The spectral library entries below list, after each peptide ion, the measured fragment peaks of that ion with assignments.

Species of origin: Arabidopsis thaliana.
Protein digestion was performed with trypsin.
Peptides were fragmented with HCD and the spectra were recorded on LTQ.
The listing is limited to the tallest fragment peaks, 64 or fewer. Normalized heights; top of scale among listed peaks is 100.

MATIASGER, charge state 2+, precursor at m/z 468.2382
101.071 (Intensität 14)
102.055 (Intensität 10) "imm E"
104.053 (Intensität 39) "imm M"
105.066 (Intensität 8)
110.071 (Intensität 29)
113.071 (Intensität 7)
120.081 (Intensität 35)
124.039 (Intensität 8)
129.066 (Intensität 8)
129.102 (Intensität 53)
130.069 (Intensität 9)
130.086 (Intensität 15)
131.118 (Intensität 8)
136.076 (Intensität 100)
145.061 (Intensität 8)
147.113 (Intensität 23)
158.092 (Intensität 12) "y(1)-NH3"
159.113 (Intensität 12)
165.102 (Intensität 23)
166.086 (Intensität 10)
173.092 (Intensität 7)
175.091 (Intensität 25) "a(2)"
175.119 (Intensität 66) "y(1)"
183.113 (Intensität 25)
185.165 (Intensität 14)
187.144 (Intensität 19)
197.128 (Intensität 17)
199.180 (Intensität 10)
201.123 (Intensität 7)
203.084 (Intensität 16) "b(2)"
203.102 (Intensität 17)
210.025 (Intensität 12)
212.103 (Intensität 12)
215.138 (Intensität 7)
216.098 (Intensität 13) "y(4)-NH3^2"
230.113 (Intensität 8)
237.122 (Intensität 25)
244.165 (Intensität 10)
262.151 (Intensität 14)
265.117 (Intensität 7)
279.096 (Intensität 8)
303.177 (Intensität 17)
304.131 (Intensität 8) "b(3)"
308.103 (Intensität 9)
394.707 (Intensität 11)
414.212 (Intensität 8)
419.221 (Intensität 7)
431.237 (Intensität 16)
448.216 (Intensität 17) "y(4)"
470.273 (Intensität 7)
500.282 (Intensität 44)
514.236 (Intensität 11)
519.251 (Intensität 46) "y(5)"
546.268 (Intensität 20)
628.381 (Intensität 18)
632.335 (Intensität 15) "y(6)"
672.369 (Intensität 14)
693.330 (Intensität 13)
703.410 (Intensität 7)
709.299 (Intensität 15)
723.338 (Intensität 9)
733.386 (Intensität 25) "y(7)"
804.424 (Intensität 11) "y(8)"
822.389 (Intensität 7)
Est. probability: 0.90

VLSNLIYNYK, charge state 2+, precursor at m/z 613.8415
101.071 (Intensität 21)
102.055 (Intensität 11)
104.053 (Intensität 10)
110.071 (Intensität 22)
120.081 (Intensität 60)
129.102 (Intensität 42) "y(1)-H2O"
130.086 (Intensität 12) "y(1)-NH3"
136.075 (Intensität 60) "imm Y"
143.117 (Intensität 13)
147.113 (Intensität 28) "y(1)"
155.081 (Intensität 13)
159.091 (Intensität 13)
166.086 (Intensität 12)
171.113 (Intensität 18)
173.128 (Intensität 16)
175.119 (Intensität 32)
183.149 (Intensität 15)
185.164 (Intensität 100) "a(2)"
197.128 (Intensität 11)
199.107 (Intensität 13)
199.180 (Intensität 28)
201.123 (Intensität 25)
202.081 (Intensität 15)
212.103 (Intensität 15)
213.159 (Intensität 43) "b(2)"
215.138 (Intensität 16)
216.097 (Intensität 13)
223.071 (Intensität 21)
227.175 (Intensität 14)
228.134 (Intensität 10)
229.118 (Intensität 15)
233.165 (Intensität 11)
243.132 (Intensität 10)
244.164 (Intensität 19)
261.159 (Intensität 23)
262.150 (Intensität 26)
263.137 (Intensität 10)
294.143 (Intensität 14)
306.181 (Intensität 10)
310.175 (Intensität 12) "y(2)"
315.166 (Intensität 20) "int LSN"
322.139 (Intensität 15)
325.186 (Intensität 11)
359.679 (Intensität 15)
424.220 (Intensität 17) "y(3)"
430.219 (Intensität 11)
459.267 (Intensität 10)
473.192 (Intensität 13)
537.210 (Intensität 12)
568.349 (Intensität 11)
586.328 (Intensität 12)
587.279 (Intensität 34) "y(4)"
611.355 (Intensität 17)
687.381 (Intensität 11)
700.268 (Intensität 18)
700.368 (Intensität 16) "y(5)"
714.415 (Intensität 20)
758.421 (Intensität 14)
813.446 (Intensität 13) "y(6)"
829.306 (Intensität 27)
859.425 (Intensität 10)
887.456 (Intensität 14)
942.399 (Intensität 20)
1014.524 (Intensität 42) "y(8)"
Est. probability: 0.99

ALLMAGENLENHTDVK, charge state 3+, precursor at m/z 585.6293
101.071 (Intensität 4)
104.053 (Intensität 4) "imm M"
110.071 (Intensität 5) "imm H"
120.081 (Intensität 17)
129.102 (Intensität 19) "y(1)-H2O"
130.086 (Intensität 7) "y(1)-NH3"
136.076 (Intensität 18)
141.102 (Intensität 4)
147.101 (Intensität 4)
147.113 (Intensität 16) "y(1)"
157.133 (Intensität 28) "a(2)"
159.113 (Intensität 63)
163.071 (Intensität 10)
169.097 (Intensität 5)
169.133 (Intensität 11)
171.113 (Intensität 4)
175.119 (Intensität 7)
181.133 (Intensität 6)
185.128 (Intensität 23) "b(2)"
187.107 (Intensität 20)
197.128 (Intensität 4)
199.180 (Intensität 4)
201.124 (Intensität 5)
202.049 (Intensität 17)
215.139 (Intensität 7)
217.137 (Intensität 10)
219.112 (Intensität 5)
226.154 (Intensität 4)
227.175 (Intensität 5)
228.134 (Intensität 5)
233.128 (Intensität 20)
243.133 (Intensität 4)
244.093 (Intensität 4)
245.132 (Intensität 5)
246.181 (Intensität 16) "y(2)"
261.123 (Intensität 13)
267.112 (Intensität 4)
277.114 (Intensität 4)
287.138 (Intensität 17)
298.211 (Intensität 8) "b(3)"
315.132 (Intensität 4)
389.183 (Intensität 14)
464.758 (Intensität 11)
485.217 (Intensität 7)
486.236 (Intensität 4)
488.251 (Intensität 4)
493.730 (Intensität 100)
499.209 (Intensität 6)
508.282 (Intensität 7)
557.316 (Intensität 6) "b(6)"
558.291 (Intensität 4)
577.271 (Intensität 4)
580.265 (Intensität 4)
598.280 (Intensität 9)
628.298 (Intensität 4) "y(11)^2"
644.350 (Intensität 4)
663.816 (Intensität 8) "y(12)^2"
726.338 (Intensität 23)
729.336 (Intensität 5) "y(13)^2"
842.401 (Intensität 4) "y(7)"
856.366 (Intensität 10)
889.401 (Intensität 18)
928.515 (Intensität 5)
986.453 (Intensität 51)
Est. probability: 0.99